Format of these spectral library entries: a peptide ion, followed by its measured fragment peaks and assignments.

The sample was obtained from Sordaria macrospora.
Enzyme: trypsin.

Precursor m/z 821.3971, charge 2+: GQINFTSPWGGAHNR
120.079;2.9 (F immonium)
129.066;2.6 (GA internal)
141.065;1.3
152.034;2.1
169.060;9.5 (b2-NH3)
175.119;4.2 (y1)
186.087;44.7 (b2)
196.777;4.3
228.134;6.9 (IN internal)
234.123;2.7 (NF-CO internal)
262.118;8.1 (NF internal)
289.161;6.2 (y2)
299.170;8.9 (b3)
300.128;1.5
345.154;3.0 (NFT-H2O internal)
363.166;2.3 (NFT internal)
368.192;2.1
375.202;1.7 (INF internal)
396.187;1.8 (b4-NH3)
413.213;2.0 (b4)
426.220;8.0 (y3)
447.196;1.9
447.717;2.7 (y8(2+))
491.233;1.6 (y9(2+))
497.252;2.1 (y4)
498.235;2.2
515.260;3.4
543.250;1.8 (b5-NH3)
554.276;5.3 (y5)
560.278;5.2 (b5)
611.299;17.6 (y6)
615.291;3.3 (y11(2+))
626.292;1.6
644.299;2.2 (b6-NH3)
672.311;3.3 (y12(2+))
713.324;1.8
720.330;1.7
728.854;1.5 (y13(2+))
730.338;1.6
748.344;1.6
757.447;1.4
797.377;7.5 (y7)
803.415;3.7
812.395;1.4 (p-H2O(2+))
812.878;4.9 (p-NH3(2+))
834.400;1.4
876.419;1.4
877.403;6.5 (y8-NH3)
894.429;100.0 (y8)
964.430;4.1 (y9-NH3)
981.462;63.9 (y9)
1038.473;1.9
1064.490;1.8 (y10-H2O)
1082.510;68.8 (y10)
1083.497;2.3
1136.543;1.3
1138.549;1.6
1211.565;2.3 (y11-H2O)
1229.580;34.6 (y11)
1230.562;1.7
1326.588;3.8 (y12-NH3)
1343.620;36.6 (y12)
1354.585;4.1
1456.721;7.6
Probability: 99%

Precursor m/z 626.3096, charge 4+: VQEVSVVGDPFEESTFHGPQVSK
185.689;4.3
187.108;8.4 (VS internal)
197.477;19.0
197.618;4.0
201.122;9.4
211.108;12.0 (b2-NH3)
217.133;62.5 (PF-CO internal)
226.118;4.9 (PQ internal)
228.135;54.3 (b2)
234.145;36.2 (y2)
241.082;5.3
245.128;33.8 (PF internal)
258.109;40.1 (QE internal)
268.164;18.3 (VSV-H2O internal)
272.123;29.1 (VGD internal)
277.118;19.1 (FE internal)
286.176;4.1 (VSV internal)
298.139;8.0
333.213;9.1 (y3)
340.149;4.8 (b3-NH3)
357.176;62.4 (b3)
369.213;4.4
374.172;23.0 (PFE internal)
379.198;5.3
396.225;6.6
397.208;14.4
409.169;8.4
420.379;5.0
426.200;22.9
428.249;5.7 (a4)
456.245;11.3 (b4)
485.218;4.8
496.272;4.5
503.214;17.8 (PFEE internal)
508.241;12.3
522.902;4.7
525.268;86.9 (b5-H2O)
543.275;31.2 (b5)
558.325;24.6 (y5)
576.227;5.2
597.331;5.1 (y6-H2O)
608.795;8.2 (y11(2+))
615.349;97.3 (y6)
624.336;47.2 (b6-H2O)
642.338;38.3 (b6)
643.352;8.5
664.320;10.9 (y12-H2O(2+))
727.344;5.2
746.856;23.9 (y13(2+))
747.348;12.9
752.400;54.1 (y7)
795.887;18.4
881.401;6.4 (y16(2+))
893.492;6.0
899.463;12.7 (y8)
975.417;7.6
1000.523;18.9 (y9)
1013.441;10.0
1087.547;40.8 (y10)
1199.549;6.5 (y11-NH3)
1216.585;48.0 (y11)
1345.625;62.7 (y12)
1492.682;8.3 (y13)
1589.764;100.0 (y14)
Probability: 99%

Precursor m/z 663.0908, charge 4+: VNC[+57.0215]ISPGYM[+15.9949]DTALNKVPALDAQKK
197.091;3.4 (b2-NH3)
199.144;3.5
199.181;8.9
201.123;2.3 (IS internal)
214.119;8.5 (b2)
226.119;6.7
227.175;3.0
242.150;2.2
246.128;7.3 (C[+57.0215]I-CO internal)
274.122;2.3 (C[+57.0215]I internal)
275.079;2.6 (NC[+57.0215] internal)
275.208;3.7 (y2)
283.140;9.4
312.228;9.6
351.201;3.6
361.154;2.8 (C[+57.0215]IS internal)
369.251;2.0
374.150;9.9 (b3)
379.197;1.5
383.265;3.4
388.164;1.6 (NC[+57.0215]I internal)
396.222;3.3
397.210;2.4 (PALD internal)
411.298;4.9
474.303;6.1 (y4)
482.335;1.6
485.276;5.3
533.754;5.8
580.205;2.2 (PGYM[+15.9949]D internal)
589.334;5.0 (y5)
596.305;4.7 (PALDAQ internal)
659.870;12.8
692.699;2.8 (y19(3+))
702.410;5.1 (y6)
724.399;8.1
728.334;1.7 (b7)
742.406;4.6
754.386;1.7
773.455;6.2 (y7)
781.417;8.3
794.430;1.6
800.390;1.6
820.421;1.6
870.506;100.0 (y8)
872.492;1.7
873.981;2.8
891.434;1.5
907.520;1.9
969.576;6.7 (y9)
970.567;3.7
978.548;2.9
982.503;1.6
1039.031;3.5
1054.639;1.6
1107.506;1.9
1125.582;1.7
1188.566;2.6
1206.578;4.9
1293.617;2.9
1318.710;2.0
1395.825;3.7 (y13)
1496.860;7.4 (y14)
1611.903;4.4 (y15)
1758.914;3.0 (y16)
Probability: 99%